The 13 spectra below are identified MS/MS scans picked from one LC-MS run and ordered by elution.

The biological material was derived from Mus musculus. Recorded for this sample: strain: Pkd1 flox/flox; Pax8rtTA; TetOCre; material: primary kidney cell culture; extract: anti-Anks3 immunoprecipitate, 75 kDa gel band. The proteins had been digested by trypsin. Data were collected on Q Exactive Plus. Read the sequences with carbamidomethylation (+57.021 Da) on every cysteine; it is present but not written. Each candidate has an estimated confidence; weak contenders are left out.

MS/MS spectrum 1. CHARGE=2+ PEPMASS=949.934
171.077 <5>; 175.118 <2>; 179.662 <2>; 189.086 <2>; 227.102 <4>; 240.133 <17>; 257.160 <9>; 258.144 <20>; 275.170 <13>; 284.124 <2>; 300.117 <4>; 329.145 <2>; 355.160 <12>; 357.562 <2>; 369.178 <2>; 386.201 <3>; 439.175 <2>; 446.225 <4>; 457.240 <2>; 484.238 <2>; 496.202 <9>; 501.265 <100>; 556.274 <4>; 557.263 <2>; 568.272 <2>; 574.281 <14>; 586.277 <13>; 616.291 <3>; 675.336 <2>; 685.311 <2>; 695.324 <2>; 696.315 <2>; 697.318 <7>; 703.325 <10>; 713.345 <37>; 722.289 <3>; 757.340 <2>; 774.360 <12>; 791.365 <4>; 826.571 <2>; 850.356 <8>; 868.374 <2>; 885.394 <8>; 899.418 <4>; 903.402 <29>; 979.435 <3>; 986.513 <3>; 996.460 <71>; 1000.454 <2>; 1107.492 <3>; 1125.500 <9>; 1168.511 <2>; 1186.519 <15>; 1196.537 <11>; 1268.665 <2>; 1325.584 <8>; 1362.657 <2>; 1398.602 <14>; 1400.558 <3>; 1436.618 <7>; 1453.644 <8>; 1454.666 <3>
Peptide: STEKQEAEPGEPDPEQK
Assignment confidence: almost certain, 99%
PTMs: none
Share of listed intensity explained: 85%
Precursor neutral mass: 1897.853 Da
Fragment ions: 275.17 = y2, 501.27 = y4, 616.29 = y5, 713.35 = y6, 996.46 = y9, 1125.50 = y10, 1196.54 = y11, 1325.58 = y12, 1453.64 = y13, 791.37 = y14++, 189.09 = b2, 446.23 = b4, 574.28 = b5, 703.33 = b6, 774.36 = b7, 903.40 = b8, 1000.45 = b9, 1186.52 = b11, 1398.60 = b13, 257.16 = y2-H2O, 258.14 = y2-NH3, 386.20 = y3-H2O, 484.24 = y4-NH3, 696.32 = y6-NH3, 979.44 = y9-NH3, 1107.49 = y10-H2O, 1436.62 = y13-NH3, 171.08 = b2-H2O, 300.12 = b3-H2O, 556.27 = b5-H2O, 685.31 = b6-H2O, 757.34 = b7-NH3, 885.39 = b8-H2O, 1168.51 = b11-H2O, 868.37 = b16-NH3++, 227.10 = internal EP, 284.12 = internal EPG, 329.15 = internal QEA, 355.16 = internal PEQ, 457.24 = internal KQEA, 496.20 = internal PGEPD

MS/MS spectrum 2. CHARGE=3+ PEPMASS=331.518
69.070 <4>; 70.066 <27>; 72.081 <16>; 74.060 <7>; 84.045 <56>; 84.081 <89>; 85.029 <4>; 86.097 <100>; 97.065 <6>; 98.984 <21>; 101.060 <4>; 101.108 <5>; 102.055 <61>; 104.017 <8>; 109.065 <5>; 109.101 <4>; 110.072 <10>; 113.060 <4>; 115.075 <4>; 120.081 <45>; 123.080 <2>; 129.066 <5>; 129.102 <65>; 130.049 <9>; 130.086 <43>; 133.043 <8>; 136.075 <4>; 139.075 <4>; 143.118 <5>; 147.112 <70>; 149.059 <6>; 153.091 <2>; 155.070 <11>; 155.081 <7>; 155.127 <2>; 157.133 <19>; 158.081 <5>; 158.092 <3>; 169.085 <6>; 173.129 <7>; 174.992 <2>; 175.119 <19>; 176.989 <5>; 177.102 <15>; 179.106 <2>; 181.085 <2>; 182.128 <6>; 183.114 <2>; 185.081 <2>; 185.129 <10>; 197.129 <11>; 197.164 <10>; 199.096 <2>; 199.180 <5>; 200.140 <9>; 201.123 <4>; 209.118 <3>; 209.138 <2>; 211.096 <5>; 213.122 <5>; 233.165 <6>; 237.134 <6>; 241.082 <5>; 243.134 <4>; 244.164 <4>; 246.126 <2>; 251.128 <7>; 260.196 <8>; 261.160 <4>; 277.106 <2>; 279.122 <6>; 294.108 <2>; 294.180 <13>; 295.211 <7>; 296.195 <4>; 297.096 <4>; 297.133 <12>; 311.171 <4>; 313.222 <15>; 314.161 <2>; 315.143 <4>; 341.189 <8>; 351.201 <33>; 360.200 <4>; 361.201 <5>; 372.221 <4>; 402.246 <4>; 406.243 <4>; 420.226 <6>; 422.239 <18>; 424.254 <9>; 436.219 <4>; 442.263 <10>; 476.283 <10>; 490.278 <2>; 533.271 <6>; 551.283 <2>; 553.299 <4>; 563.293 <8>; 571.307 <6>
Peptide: KALEEAGFK
Assignment confidence: almost certain, 99%
PTMs: none
Share of listed intensity explained: 60%
Organism: Mus musculus
Precursor neutral mass: 991.532 Da
Fragment ions: 147.11 = y1, 74.06 = y1++, 294.18 = y2, 351.20 = y3, 422.24 = y4, 551.28 = y5, 200.14 = b2, 313.22 = b3, 442.26 = b4, 571.31 = b5, 129.10 = y1-H2O, 130.09 = y1-NH3, 533.27 = y5-H2O, 182.13 = b2-H2O, 183.11 = b2-NH3, 295.21 = b3-H2O, 296.20 = b3-NH3, 424.25 = b4-H2O, 213.12 = b4-NH3++, 553.30 = b5-H2O, 101.11 = a1, 84.05 = imm(E-H2O), 84.08 = imm(K-NH3), 86.10 = imm(L/I), 102.06 = imm(E), 120.08 = imm(F)

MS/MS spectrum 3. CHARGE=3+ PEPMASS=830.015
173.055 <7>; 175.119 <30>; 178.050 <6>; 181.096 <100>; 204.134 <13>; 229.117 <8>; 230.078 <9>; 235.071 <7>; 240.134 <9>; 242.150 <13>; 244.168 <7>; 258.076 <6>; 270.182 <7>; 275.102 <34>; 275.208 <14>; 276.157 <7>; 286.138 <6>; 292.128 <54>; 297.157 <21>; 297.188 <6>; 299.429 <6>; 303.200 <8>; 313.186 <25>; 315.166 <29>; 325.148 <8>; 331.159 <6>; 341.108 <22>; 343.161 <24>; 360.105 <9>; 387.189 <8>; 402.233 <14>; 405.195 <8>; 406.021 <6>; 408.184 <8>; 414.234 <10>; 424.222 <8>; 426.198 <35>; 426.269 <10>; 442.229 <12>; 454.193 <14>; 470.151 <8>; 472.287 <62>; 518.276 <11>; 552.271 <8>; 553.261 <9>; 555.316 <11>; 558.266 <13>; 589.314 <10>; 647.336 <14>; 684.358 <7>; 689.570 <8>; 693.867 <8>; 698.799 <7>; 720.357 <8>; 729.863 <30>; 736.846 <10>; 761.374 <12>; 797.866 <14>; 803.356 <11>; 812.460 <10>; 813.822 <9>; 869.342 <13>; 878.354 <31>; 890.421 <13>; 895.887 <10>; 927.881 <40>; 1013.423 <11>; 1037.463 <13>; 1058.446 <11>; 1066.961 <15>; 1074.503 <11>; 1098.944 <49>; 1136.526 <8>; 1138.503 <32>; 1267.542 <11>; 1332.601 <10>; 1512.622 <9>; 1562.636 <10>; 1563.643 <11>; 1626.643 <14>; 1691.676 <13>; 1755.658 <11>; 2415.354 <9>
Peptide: YQGDGIVEDDEETM[Oxidation]ENNEEKK
Assignment confidence: almost certain, 99%
PTMs: oxidation on M14
Share of listed intensity explained: 41%
Organism: Mus musculus
Precursor neutral mass: 2487.023 Da
Fragment ions: 275.21 = y2, 647.34 = y5, 761.37 = y6, 890.42 = y7, 1037.46 = y8, 1138.50 = y9, 1267.54 = y10, 698.80 = y11++, 1626.64 = y13, 813.82 = y13++, 878.35 = y14++, 927.88 = y15++, 1098.94 = y19++, 292.13 = b2, 315.17 = y5-H2O++, 1074.50 = y9-CH4SO, 1562.64 = y13-CH4SO, 1691.68 = y14-CH4SO, 869.34 = y14-H2O++, 895.89 = y15-CH4SO++, 1066.96 = y19-CH4SO++, 275.10 = b2-NH3, 230.08 = internal GDG, 270.18 = internal GIV, 286.14 = internal DGI, 343.16 = internal GDGI, 360.11 = internal EDD, 387.19 = internal EEK, 1563.64 = y13-CH4SO isotope

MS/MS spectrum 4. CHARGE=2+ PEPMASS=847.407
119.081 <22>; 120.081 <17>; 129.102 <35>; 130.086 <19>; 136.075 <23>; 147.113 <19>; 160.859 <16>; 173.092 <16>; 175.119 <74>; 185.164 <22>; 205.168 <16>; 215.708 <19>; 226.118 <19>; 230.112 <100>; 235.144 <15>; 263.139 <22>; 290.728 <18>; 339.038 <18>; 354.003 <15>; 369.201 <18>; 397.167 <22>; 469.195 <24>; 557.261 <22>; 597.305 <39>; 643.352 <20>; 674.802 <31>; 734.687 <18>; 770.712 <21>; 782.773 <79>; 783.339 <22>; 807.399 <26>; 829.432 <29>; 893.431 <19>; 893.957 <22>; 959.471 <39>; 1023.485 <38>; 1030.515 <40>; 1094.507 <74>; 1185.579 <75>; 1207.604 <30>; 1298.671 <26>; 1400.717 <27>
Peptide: TQEQLASEM[Oxidation]AELTAR
Assignment confidence: highly likely, 90%
PTMs: oxidation on M9
Share of listed intensity explained: 37%
Organism: Mus musculus
Precursor neutral mass: 1692.799 Da
Fragment ions: 175.12 = y1, 807.40 = y7, 1023.49 = y9, 1094.51 = y10, 1207.60 = y11, 230.11 = b2, 643.35 = y6-NH3, 959.47 = y9-CH4SO, 1030.52 = y10-CH4SO, 469.20 = b4-H2O

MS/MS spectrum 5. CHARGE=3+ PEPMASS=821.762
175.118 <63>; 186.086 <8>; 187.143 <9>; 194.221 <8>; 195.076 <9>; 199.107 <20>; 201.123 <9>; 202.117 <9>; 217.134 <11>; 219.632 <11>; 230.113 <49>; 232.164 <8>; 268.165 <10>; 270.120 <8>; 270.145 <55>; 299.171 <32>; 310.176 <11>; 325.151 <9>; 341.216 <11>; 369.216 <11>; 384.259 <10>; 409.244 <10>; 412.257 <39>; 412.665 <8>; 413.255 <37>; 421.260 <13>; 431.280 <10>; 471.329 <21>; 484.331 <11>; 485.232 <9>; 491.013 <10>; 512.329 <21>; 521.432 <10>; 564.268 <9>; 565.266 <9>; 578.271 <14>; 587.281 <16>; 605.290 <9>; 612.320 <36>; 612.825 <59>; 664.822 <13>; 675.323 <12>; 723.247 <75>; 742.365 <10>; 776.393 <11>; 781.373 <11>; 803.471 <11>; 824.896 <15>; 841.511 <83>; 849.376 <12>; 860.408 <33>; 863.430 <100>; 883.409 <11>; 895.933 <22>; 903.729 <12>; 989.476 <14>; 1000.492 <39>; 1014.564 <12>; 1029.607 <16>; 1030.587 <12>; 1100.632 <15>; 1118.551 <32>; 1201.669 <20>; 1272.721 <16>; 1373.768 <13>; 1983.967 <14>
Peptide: TPAVSSFNANTTATASTPATTPVKK
Assignment confidence: highly likely, 90%
PTMs: none
Share of listed intensity explained: 26%
Organism: Mus musculus
Precursor neutral mass: 2462.264 Da
Fragment ions: 471.33 = y4, 841.51 = y8, 421.26 = y8++, 1029.61 = y10, 1100.63 = y11, 1201.67 = y12, 1272.72 = y13, 1373.77 = y14, 199.11 = b2, 270.15 = b3, 369.22 = b4, 989.48 = b10, 412.26 = y8-H2O++, 341.22 = a4, 268.17 = internal PAV

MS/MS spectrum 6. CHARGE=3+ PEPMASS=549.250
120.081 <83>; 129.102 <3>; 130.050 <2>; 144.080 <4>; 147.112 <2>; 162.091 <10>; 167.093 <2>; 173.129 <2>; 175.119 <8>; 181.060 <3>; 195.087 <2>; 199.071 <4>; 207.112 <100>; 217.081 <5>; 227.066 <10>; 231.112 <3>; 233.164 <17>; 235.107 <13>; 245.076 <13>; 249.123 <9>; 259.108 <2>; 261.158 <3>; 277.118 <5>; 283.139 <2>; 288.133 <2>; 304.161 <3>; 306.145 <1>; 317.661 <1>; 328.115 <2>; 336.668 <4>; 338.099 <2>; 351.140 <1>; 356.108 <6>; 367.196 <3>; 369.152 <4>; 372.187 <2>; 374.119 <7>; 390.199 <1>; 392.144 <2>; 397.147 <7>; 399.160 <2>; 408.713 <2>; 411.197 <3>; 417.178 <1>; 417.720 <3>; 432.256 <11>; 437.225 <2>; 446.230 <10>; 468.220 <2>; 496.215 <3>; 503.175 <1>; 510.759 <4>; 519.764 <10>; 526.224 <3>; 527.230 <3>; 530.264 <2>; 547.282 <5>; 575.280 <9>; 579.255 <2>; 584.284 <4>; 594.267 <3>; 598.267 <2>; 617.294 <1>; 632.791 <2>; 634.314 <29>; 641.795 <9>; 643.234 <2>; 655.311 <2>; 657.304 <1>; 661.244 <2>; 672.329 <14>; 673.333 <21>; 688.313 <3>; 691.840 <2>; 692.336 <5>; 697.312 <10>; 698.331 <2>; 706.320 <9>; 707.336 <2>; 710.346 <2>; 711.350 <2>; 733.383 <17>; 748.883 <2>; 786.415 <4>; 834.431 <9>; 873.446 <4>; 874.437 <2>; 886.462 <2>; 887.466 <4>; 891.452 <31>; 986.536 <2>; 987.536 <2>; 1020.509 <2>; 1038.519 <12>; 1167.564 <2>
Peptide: SFEDEFGTVSDKER
Assignment confidence: almost certain, 99%
PTMs: none
Share of listed intensity explained: 72%
Organism: Mus musculus
Precursor neutral mass: 1644.728 Da
Fragment ions: 175.12 = y1, 304.16 = y2, 432.26 = y3, 547.28 = y4, 634.31 = y5, 317.66 = y5++, 733.38 = y6, 367.20 = y6++, 834.43 = y7, 417.72 = y7++, 891.45 = y8, 446.23 = y8++, 1038.52 = y9, 519.76 = y9++, 1167.56 = y10, 584.28 = y10++, 641.80 = y11++, 706.32 = y12++, 235.11 = b2, 617.29 = y5-NH3, 408.71 = y7-H2O++, 873.45 = y8-H2O, 437.23 = y8-H2O++, 1020.51 = y9-H2O, 510.76 = y9-H2O++, 575.28 = y10-H2O++, 632.79 = y11-H2O++, 697.31 = y12-H2O++, 207.11 = a2, 217.08 = internal ED-CO, 227.07 = internal ED-H2O, 245.08 = internal ED, 249.12 = internal FE-CO, 259.11 = internal FE-H2O, 277.12 = internal FE, 288.13 = internal FGT-H2O, 306.15 = internal FGT, 356.11 = internal EDE-H2O, 374.12 = internal EDE, 392.14 = internal FED, 120.08 = imm(F)

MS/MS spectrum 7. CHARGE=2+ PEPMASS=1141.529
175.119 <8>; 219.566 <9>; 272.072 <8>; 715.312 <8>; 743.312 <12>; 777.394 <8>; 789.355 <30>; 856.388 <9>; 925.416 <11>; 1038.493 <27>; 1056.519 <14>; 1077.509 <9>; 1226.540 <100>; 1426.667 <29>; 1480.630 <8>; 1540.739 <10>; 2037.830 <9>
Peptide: FEGSQGHISIPQPDCPEEVR
Assignment confidence: highly likely, 90%
PTMs: only the fixed ones
Share of listed intensity explained: 80%
Organism: Mus musculus
Precursor neutral mass: 2281.043 Da
Fragment ions: 175.12 = y1, 789.36 = y6, 1226.54 = y10, 1426.67 = y12, 743.31 = b7, 856.39 = b8, 1056.52 = b10, 925.42 = b9-H2O, 1038.49 = b10-H2O, 715.31 = a7

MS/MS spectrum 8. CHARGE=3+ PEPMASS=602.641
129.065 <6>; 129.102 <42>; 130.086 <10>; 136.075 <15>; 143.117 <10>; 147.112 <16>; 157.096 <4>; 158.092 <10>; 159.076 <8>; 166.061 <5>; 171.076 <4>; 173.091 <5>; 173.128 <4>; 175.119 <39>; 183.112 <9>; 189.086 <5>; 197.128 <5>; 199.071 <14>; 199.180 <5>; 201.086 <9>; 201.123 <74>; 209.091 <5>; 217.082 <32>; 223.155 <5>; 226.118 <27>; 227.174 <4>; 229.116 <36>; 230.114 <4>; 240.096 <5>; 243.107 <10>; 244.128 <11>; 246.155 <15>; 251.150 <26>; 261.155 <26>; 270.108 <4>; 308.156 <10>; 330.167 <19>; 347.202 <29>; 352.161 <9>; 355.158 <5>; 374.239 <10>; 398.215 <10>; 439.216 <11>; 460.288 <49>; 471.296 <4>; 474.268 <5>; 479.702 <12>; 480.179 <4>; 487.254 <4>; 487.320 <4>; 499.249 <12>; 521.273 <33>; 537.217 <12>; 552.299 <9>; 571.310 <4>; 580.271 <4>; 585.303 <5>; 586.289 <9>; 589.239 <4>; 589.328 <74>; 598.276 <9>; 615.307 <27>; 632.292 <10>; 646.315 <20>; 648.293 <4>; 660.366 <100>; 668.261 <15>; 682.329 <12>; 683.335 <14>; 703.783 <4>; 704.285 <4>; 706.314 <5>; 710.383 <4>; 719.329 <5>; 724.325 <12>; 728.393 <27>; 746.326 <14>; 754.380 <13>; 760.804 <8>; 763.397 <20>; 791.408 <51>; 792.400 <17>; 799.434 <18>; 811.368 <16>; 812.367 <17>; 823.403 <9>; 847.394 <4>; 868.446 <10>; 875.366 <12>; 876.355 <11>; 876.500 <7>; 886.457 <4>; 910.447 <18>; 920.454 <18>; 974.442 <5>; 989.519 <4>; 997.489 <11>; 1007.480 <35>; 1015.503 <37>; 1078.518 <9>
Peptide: KTQEQLASEMAELTAR
Assignment confidence: almost certain, 99%
PTMs: none
Share of listed intensity explained: 46%
Organism: Mus musculus
Precursor neutral mass: 1804.901 Da
Fragment ions: 175.12 = y1, 246.16 = y2, 347.20 = y3, 460.29 = y4, 589.33 = y5, 660.37 = y6, 791.41 = y7, 920.45 = y8, 1007.48 = y9, 1078.52 = y10, 487.25 = b4, 244.13 = b4++, 615.31 = b5, 308.16 = b5++, 728.39 = b6, 799.43 = b7, 886.46 = b8, 1015.50 = b9, 158.09 = y1-NH3, 598.28 = b5-NH3, 710.38 = b6-H2O, 868.45 = b8-H2O, 997.49 = b9-H2O, 499.25 = b9-H2O++, 159.08 = internal AS, 173.09 = internal TA, 189.09 = internal SE-CO, 199.07 = internal SE-H2O, 201.09 = internal AE, 217.08 = internal SE, 230.11 = internal TQ

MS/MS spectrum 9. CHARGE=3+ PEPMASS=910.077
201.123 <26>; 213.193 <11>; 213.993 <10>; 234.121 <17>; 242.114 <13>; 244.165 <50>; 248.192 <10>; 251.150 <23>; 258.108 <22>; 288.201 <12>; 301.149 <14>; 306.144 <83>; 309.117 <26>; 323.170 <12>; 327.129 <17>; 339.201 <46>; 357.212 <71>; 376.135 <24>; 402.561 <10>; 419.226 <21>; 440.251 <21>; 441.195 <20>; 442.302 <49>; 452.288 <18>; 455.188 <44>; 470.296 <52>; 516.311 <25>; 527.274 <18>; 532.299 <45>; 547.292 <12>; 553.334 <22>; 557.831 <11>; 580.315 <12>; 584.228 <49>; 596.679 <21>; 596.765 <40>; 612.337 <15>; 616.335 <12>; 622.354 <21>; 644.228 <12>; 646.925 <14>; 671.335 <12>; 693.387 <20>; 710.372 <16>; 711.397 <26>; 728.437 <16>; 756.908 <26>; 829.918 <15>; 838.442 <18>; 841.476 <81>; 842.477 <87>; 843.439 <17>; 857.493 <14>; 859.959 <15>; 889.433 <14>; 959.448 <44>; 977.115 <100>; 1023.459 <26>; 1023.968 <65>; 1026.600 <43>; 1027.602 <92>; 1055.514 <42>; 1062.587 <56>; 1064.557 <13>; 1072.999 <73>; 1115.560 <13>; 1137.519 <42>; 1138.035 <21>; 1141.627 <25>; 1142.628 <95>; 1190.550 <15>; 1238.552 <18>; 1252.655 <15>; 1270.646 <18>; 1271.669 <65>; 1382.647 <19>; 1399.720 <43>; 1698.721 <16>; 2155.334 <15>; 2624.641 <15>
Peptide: [Gln->pyro-Glu]-QSQQEVEEEEREEEEEAQIIQR
Assignment confidence: highly likely, 90%
PTMs: cyclisation to pyroglutamate on the N-terminus
Share of listed intensity explained: 13%
Organism: Mus musculus
Precursor neutral mass: 2727.209 Da
Fragment ions: 728.44 = y6, 857.49 = y7, 1115.56 = y9, 1023.46 = y16++, 1073.00 = y17++, 1137.52 = y18++, 327.13 = b3, 455.19 = b4, 584.23 = b5, 309.12 = b3-H2O

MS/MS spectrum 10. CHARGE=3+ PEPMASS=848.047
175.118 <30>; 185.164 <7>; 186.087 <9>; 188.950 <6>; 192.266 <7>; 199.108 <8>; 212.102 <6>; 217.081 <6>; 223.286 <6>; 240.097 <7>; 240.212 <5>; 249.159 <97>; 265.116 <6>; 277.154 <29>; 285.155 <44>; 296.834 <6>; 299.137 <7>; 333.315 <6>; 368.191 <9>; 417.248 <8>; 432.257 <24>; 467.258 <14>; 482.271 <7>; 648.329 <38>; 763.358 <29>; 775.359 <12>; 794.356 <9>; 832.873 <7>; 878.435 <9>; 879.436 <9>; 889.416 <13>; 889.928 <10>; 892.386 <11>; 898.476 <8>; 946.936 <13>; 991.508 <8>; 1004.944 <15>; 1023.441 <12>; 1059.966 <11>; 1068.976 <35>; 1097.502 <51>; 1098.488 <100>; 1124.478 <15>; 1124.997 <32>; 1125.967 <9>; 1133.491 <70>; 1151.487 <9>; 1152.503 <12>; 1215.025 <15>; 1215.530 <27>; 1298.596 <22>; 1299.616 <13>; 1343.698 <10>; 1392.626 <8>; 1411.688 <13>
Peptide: LYEEDDLDRLEQMEDSEGTVR
Assignment confidence: almost certain, 99%
PTMs: none
Share of listed intensity explained: 54%
Organism: Mus musculus
Precursor neutral mass: 2541.119 Da
Fragment ions: 175.12 = y1, 432.26 = y4, 648.33 = y6, 763.36 = y7, 892.39 = y8, 1023.44 = y9, 1151.49 = y10, 775.36 = y13++, 832.87 = y14++, 889.42 = y15++, 946.94 = y16++, 1068.98 = y18++, 1133.49 = y19++, 1215.03 = y20++, 277.15 = b2, 1059.97 = y18-H2O++, 1124.48 = y19-H2O++, 1125.00 = y19-NH3++, 1125.97 = b19-H2O++, 249.16 = a2, 217.08 = internal SE, 1215.53 = y20++ isotope

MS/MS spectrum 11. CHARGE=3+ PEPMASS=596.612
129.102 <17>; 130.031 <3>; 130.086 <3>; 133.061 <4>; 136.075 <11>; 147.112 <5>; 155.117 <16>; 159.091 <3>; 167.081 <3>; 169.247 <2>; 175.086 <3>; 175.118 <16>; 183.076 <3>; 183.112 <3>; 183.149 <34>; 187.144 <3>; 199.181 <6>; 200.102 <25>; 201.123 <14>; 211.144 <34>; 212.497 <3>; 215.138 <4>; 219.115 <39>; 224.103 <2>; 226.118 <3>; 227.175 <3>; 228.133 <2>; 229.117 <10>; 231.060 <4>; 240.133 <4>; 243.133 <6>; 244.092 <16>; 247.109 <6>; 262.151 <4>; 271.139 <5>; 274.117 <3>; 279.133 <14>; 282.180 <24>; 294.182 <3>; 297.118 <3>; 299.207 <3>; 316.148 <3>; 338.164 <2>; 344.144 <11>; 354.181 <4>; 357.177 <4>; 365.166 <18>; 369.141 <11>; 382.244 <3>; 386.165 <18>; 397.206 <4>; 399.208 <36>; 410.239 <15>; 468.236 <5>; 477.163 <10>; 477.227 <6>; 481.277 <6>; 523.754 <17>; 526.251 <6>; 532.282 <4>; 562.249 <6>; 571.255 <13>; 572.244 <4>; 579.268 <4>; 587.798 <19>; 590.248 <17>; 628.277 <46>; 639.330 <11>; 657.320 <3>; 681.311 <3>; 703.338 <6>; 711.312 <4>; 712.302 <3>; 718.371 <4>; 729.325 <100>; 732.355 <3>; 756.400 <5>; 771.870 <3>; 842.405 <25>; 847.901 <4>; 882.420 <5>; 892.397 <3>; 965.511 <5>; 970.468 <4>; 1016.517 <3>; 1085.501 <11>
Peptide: M[Oxidation]VDDLLDQITGGDHSR
Assignment confidence: almost certain, 99%
PTMs: oxidation on M1
Share of listed intensity explained: 54%
Organism: Mus musculus
Precursor neutral mass: 1786.814 Da
Fragment ions: 175.12 = y1, 262.15 = y2, 399.21 = y3, 571.26 = y5, 628.28 = y6, 729.33 = y7, 365.17 = y7++, 842.41 = y8, 970.47 = y9, 1085.50 = y10, 247.11 = b2, 477.16 = b4, 590.25 = b5, 703.34 = b6, 711.31 = y7-H2O, 712.30 = y7-NH3, 477.23 = y9-NH3++, 183.11 = b2-CH4SO, 526.25 = b5-CH4SO, 639.33 = b6-CH4SO, 882.42 = b8-CH4SO, 219.12 = a2, 562.25 = a5, 187.14 = internal IT-CO, 199.18 = internal LL-CO, 201.12 = internal DL-CO, 215.14 = internal IT, 227.18 = internal LL, 229.12 = internal DL, 231.06 = internal DD, 244.09 = internal DQ, 344.14 = internal DDL, 357.18 = internal LDQ

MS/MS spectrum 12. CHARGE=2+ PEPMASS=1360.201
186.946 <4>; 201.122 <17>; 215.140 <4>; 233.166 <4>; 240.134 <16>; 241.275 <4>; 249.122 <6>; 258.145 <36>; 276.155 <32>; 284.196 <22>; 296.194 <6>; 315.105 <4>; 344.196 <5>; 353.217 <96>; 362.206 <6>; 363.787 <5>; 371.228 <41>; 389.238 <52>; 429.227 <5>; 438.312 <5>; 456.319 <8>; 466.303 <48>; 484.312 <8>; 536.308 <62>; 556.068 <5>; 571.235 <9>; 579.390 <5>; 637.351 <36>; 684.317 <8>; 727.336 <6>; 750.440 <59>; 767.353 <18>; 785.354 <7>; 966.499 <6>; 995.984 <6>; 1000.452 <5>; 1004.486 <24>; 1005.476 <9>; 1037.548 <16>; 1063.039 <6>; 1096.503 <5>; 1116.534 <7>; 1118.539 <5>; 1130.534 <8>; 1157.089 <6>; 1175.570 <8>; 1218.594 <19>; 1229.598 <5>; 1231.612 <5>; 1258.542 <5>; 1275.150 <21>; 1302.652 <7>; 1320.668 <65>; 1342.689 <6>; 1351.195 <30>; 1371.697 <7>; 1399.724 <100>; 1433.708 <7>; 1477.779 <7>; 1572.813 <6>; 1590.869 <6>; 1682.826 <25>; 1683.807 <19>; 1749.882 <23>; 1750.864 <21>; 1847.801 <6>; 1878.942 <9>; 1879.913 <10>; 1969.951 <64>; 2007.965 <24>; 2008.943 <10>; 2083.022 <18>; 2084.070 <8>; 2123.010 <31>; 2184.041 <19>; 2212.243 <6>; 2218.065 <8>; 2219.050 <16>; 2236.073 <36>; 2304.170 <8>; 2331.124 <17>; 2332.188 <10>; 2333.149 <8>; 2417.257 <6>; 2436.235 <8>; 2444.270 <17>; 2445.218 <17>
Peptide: GIISILDEECLRPGEATDLTFLEK
Assignment confidence: almost certain, 99%
PTMs: only the fixed ones
Share of listed intensity explained: 77%
Organism: Mus musculus
Precursor neutral mass: 2718.387 Da
Fragment ions: 276.16 = y2, 389.24 = y3, 536.31 = y4, 637.35 = y5, 750.44 = y6, 966.50 = y8, 1037.55 = y9, 1320.67 = y12, 1749.88 = y15, 1878.94 = y16, 2007.97 = y17, 1004.49 = y17++, 2123.01 = y18, 2236.07 = y19, 1118.54 = y19++, 1218.59 = y21++, 1275.15 = y22++, 284.20 = b3, 371.23 = b4, 484.31 = b5, 1130.53 = b10, 1399.72 = b12, 1682.83 = b15, 1969.95 = b18, 2083.02 = b19, 2331.12 = b21, 2444.27 = b22, 258.15 = y2-H2O, 1302.65 = y12-H2O, 1572.81 = y14-NH3, 995.98 = y17-NH3++, 2218.07 = y19-H2O, 2219.05 = y19-NH3, 353.22 = b4-H2O, 466.30 = b5-H2O, 579.39 = b6-H2O, 1157.09 = b21-H2O++, 456.32 = a5, 1351.20 = precursor-H2O++, 201.12 = internal IS, 215.14 = internal LT, 249.12 = internal TF, 344.20 = internal LTF-H2O, 362.21 = internal LTF, 571.24 = internal PGEATD

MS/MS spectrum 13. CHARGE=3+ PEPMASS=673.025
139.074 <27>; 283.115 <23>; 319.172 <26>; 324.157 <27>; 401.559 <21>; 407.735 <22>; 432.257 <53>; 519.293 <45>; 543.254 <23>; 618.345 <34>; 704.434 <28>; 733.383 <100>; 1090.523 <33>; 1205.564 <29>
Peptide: ANTPALVFLDEIDSVLGSR
Assignment confidence: highly likely, 90%
PTMs: none
Share of listed intensity explained: 36%
Organism: Mus musculus
Precursor neutral mass: 2016.053 Da
Fragment ions: 319.17 = y3, 432.26 = y4, 733.38 = y7